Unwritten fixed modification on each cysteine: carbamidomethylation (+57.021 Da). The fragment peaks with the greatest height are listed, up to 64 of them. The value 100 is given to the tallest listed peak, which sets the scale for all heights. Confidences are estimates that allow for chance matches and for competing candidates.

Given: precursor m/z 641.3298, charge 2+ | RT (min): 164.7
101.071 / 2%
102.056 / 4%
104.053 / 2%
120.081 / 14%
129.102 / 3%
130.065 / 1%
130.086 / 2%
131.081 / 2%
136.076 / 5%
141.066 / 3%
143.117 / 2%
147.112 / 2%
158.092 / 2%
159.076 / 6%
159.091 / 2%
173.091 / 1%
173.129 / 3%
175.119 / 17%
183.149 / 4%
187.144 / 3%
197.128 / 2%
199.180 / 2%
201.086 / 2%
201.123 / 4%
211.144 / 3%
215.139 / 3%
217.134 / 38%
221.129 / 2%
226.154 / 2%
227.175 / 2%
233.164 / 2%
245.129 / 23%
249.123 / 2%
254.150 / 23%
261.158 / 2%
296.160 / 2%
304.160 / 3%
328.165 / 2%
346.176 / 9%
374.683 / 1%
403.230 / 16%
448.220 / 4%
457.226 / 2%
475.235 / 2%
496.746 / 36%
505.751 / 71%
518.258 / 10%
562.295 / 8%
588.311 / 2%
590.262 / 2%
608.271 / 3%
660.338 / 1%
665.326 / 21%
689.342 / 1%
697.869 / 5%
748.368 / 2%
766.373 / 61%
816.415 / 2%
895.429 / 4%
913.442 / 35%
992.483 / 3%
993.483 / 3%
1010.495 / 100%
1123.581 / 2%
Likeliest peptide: ASLPFTFDVER (0.99)
Modifications: none; Molecular formula: C59H88N14O18; Precursor error: +3.9 ppm; Intensity explained: 90%; Backbone bonds with an ion: 9 of 10; From protein: 5'-3' exoribonuclease 2 (XRN2, Q9H0D6); Position in protein: 320-330
Fragment annotation:
ion	m/z
immonium E	102.056
immonium F	120.081
a2+	131.081
b2-H2O+	141.066
y1-NH3+	158.092
b2+	159.076
int(SL-CO)	173.129
y1+	175.119
int(LP-CO)	183.149
int(SL)	201.123
int(LP)	211.144
int(PF-CO)	217.134
int(FT-CO)	221.129
int(PF)	245.129
int(FT)	249.123
b3-H2O+	254.150
y2+	304.160
int(PFT-H2O)	328.165
int(PFT)	346.176
y6-H2O++	374.683
y3+	403.230
y7-H2O++	448.220
y7++	457.226
y8-H2O++	496.746
y8++	505.751
y4+	518.258
y9++	562.295
int(PFTFD)	608.271
y5+	665.326
y6-H2O+	748.368
y6+	766.373
y7-H2O+	895.429
y7+	913.442
y8-H2O+	992.483
y8-H2O+ isotope	993.483
y8+	1010.495
y9+	1123.581

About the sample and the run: The sample analysed here came from Homo sapiens. Recorded for this sample: material: colorectal tissue, microdissected cells (FFPE); clinical group: cancer. Fragmentation was done with HCD.